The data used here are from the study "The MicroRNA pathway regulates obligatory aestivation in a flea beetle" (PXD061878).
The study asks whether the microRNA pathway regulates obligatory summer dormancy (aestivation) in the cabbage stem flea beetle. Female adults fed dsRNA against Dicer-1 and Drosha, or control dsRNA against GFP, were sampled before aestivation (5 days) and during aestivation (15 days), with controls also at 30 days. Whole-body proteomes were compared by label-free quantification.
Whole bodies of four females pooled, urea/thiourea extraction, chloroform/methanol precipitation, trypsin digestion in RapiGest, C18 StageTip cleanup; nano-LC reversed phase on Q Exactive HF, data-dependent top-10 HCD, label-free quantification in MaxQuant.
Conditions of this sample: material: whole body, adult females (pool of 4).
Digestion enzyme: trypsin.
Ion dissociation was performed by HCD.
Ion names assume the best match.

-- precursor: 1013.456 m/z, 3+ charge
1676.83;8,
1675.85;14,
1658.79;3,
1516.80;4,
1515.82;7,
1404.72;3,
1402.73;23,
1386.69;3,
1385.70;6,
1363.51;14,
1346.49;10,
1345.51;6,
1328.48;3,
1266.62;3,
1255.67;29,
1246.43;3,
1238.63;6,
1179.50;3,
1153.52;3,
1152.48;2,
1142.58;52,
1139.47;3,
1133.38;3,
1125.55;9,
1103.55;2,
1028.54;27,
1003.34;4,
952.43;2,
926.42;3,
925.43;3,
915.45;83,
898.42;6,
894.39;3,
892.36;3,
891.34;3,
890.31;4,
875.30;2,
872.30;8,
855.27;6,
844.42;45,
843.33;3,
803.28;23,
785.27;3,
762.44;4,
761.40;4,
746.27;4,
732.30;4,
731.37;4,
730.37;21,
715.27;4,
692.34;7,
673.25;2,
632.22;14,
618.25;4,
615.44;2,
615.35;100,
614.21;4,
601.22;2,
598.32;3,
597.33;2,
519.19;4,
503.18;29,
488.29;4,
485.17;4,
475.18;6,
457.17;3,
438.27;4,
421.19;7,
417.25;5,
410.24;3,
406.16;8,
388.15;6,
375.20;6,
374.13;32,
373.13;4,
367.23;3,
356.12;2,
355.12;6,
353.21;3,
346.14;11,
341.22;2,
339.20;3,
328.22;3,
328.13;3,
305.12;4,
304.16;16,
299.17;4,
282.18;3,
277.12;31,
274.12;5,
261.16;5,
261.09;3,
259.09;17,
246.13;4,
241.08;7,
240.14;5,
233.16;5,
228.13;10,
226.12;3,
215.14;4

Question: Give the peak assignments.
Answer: TI internal at 215.14; LN internal at 228.13; LF-CO internal at 233.16; EE-H2O internal at 241.08; C[+57.0215]L-CO internal at 246.13; EE internal at 259.09; ME internal at 261.09; LF internal at 261.16; C[+57.0215]L internal at 274.12; FE internal at 277.12; y(5)-H2O++ at 299.17; y(2) at 304.16; LNL internal at 341.22; a(3) at 346.14; EEN-H2O internal at 355.12; b(3)-H2O at 356.12; EEN internal at 373.13; b(3) at 374.13; ENGS internal at 388.15; FEE internal at 406.16; y(3) at 417.25; C[+57.0215]LF internal at 421.19; b(4)-H2O at 485.17; LFLN internal at 488.29; b(4) at 503.18; y(5)-H2O at 597.33; y(5)-NH3 at 598.32; b(5)-H2O at 614.21; y(5) at 615.35; b(5) at 632.22; y(6) at 730.37; b(6) at 746.27; b(7)-H2O at 785.27; b(7) at 803.28; y(7) at 844.42; b(8)-H2O at 872.30; b(8) at 890.31; y(8)-NH3 at 898.42; y(8) at 915.45; b(9)-H2O at 1003.34; y(9) at 1028.54; y(10)-NH3 at 1125.55; b(10)-NH3 at 1133.38; y(10) at 1142.58; y(11)-NH3 at 1238.63; b(11)-H2O at 1246.43; y(11) at 1255.67; b(12)-NH3 at 1346.49; b(12) at 1363.51; y(12)-NH3 at 1385.70; y(12) at 1402.73; y(13) at 1515.82; y(14) at 1675.85

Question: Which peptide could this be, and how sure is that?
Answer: [-17.0265]-QDFEENGSMENVC[+57.0215]LFLNLANDPTIER
Reliability: 0.99
Next best: n/a